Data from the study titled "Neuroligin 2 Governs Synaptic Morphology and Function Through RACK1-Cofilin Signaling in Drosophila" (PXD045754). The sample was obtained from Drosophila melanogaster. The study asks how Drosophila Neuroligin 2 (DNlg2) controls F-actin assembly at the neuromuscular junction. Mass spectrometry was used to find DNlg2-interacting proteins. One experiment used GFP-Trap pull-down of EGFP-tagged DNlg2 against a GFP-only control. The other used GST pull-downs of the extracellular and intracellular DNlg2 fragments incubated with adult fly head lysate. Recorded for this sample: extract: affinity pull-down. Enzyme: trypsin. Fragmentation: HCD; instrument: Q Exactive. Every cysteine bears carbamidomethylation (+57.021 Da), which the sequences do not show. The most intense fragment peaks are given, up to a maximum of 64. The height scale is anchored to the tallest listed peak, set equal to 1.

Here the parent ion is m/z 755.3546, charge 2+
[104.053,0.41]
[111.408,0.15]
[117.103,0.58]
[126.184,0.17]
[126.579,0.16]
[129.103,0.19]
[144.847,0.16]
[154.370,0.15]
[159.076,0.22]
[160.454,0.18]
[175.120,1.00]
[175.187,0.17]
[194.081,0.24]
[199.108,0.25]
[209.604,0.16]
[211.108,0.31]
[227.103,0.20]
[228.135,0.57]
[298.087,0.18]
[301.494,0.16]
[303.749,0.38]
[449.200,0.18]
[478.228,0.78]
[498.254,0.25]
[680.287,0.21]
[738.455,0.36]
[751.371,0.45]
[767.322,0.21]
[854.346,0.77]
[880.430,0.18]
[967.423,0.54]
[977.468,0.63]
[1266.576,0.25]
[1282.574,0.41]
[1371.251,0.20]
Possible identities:
  VQSDLLSSSDSTDR - confident, 99%
Modifications: none | Molecular formula: C59H100N18O28 | Mass error: -0.5 ppm | Intensity explained: 42% | Bond coverage: 7 of 13 | Protein's organism: Drosophila melanogaster | Observed mass: 1508.695 Da
Labelled peaks: y1 (175.12), y4 (478.23), y8 (854.35), b2 (228.14), y9 (967.42), y12 (1282.57), b2-NH3 (211.11), y6 (680.29), y7 (767.32)